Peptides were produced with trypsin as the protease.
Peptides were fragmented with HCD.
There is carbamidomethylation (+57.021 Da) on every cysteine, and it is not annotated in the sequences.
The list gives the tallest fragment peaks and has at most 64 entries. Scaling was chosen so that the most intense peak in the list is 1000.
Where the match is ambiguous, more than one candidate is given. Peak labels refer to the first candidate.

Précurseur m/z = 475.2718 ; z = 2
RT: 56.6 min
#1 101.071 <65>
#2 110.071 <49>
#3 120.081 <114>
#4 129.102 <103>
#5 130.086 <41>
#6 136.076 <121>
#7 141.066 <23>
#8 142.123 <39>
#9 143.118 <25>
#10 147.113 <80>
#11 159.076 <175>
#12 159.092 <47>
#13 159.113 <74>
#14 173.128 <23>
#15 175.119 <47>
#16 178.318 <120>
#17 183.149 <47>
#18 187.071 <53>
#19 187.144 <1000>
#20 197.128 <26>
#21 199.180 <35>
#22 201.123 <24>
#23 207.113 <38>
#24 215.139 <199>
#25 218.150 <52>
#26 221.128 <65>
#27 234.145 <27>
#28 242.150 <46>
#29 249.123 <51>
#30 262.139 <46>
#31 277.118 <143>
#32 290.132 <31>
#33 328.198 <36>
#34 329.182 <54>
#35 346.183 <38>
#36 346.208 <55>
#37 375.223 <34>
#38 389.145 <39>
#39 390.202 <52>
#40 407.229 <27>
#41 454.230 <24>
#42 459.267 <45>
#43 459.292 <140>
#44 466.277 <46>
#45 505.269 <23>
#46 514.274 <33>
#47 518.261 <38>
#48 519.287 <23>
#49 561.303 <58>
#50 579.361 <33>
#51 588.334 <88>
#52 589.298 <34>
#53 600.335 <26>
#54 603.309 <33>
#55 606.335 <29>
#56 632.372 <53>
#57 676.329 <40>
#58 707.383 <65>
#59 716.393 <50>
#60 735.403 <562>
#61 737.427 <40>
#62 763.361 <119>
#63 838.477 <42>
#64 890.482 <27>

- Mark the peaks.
  147.113 -> y1 +K, 218.150 -> y2 +A, 346.208 -> y3 +Q, 459.292 -> y4 +L, 588.334 -> y5 +E, 735.403 -> y6 +F, 215.139 -> b2 +TI, 129.102 -> y1-H2O, 130.086 -> y1-NH3, 201.123 -> y2-NH3, 328.198 -> y3-H2O, 329.182 -> y3-NH3, 197.128 -> b2-H2O, 187.144 -> a2, 242.150 -> int(LQ), 249.123 -> int(FE-CO), 277.118 -> int(FE), 390.202 -> int(IFE), 518.261 -> int(FELQ), 101.071 -> immonium Q, 120.081 -> immonium F

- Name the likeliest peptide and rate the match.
  1. TIFELQAK [99%]

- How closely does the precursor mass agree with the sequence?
  Error +1.1 ppm vs. calculated m/z 475.2713.